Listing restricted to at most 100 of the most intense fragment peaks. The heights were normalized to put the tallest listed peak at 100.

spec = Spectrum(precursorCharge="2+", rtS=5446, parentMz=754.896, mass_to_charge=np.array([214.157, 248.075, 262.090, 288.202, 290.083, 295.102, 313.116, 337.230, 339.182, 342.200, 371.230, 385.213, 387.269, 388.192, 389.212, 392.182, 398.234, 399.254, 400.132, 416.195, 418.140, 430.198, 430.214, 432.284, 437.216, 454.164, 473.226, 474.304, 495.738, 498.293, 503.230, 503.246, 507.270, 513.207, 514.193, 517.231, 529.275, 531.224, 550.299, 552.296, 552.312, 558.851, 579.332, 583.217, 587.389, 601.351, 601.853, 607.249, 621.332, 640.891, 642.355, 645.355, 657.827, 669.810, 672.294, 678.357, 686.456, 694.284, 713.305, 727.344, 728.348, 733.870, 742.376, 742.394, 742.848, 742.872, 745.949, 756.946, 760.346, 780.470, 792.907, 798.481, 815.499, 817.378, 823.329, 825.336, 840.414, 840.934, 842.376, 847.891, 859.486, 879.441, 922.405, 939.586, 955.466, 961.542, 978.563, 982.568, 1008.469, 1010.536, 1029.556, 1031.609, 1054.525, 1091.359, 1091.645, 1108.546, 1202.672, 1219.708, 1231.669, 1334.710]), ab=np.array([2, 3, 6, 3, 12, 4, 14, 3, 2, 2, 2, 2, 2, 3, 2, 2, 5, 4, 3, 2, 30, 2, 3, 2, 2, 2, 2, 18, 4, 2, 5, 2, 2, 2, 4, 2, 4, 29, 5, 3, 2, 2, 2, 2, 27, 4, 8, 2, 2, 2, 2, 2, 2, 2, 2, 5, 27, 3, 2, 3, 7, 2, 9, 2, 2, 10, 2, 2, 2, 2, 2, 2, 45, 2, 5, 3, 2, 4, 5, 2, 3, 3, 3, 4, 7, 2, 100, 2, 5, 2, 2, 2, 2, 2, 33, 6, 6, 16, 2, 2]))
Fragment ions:
| m/z | ion |
|---|---|
| 288.202 | y2 |
| 387.269 | y3 |
| 474.304 | y4 |
| 587.389 | y5 |
| 686.456 | y6 |
| 815.499 | y7 |
| 978.563 | y8 |
| 1091.645 | y9 |
| 1219.708 | y10 |
| 290.083 | b2 |
| 418.140 | b3 |
| 531.224 | b4 |
| 694.284 | b5 |
| 823.329 | b6 |
| 922.405 | b7 |
| 961.542 | y8-NH3 |
| 1202.672 | y10-NH3 |
| 601.351 | y10-H2O^2 |
| 400.132 | b3-H2O |
| 514.193 | b4-NH3 |
| 503.230 | a4 |
| 342.200 | internal EVL |
| 392.182 | internal YEV |
| 416.195 | internal C[Propionamide]QI |
Assignment: DC[Propionamide]QIYEVLSVIR
Confidence: 99%
Lower-ranked matches: none
Formula: C66H109N17O21S | Matched intensity: 63% | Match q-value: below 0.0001 | From protein: Dihydropyrimidinase-related protein 2 (DPYSL2, Q16555) | Position in protein: 178-189 | Stretches of unproven order: D1-C2, I11-R12

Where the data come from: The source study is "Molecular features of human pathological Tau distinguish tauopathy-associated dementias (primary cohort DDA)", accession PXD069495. organism=Homo sapiens. The sample: material: cerebral cortex; clinical group: chronic traumatic encephalopathy; extract: sarkosyl-insoluble fraction. The protease used was trypsin. These spectra were measured on timsTOF Pro.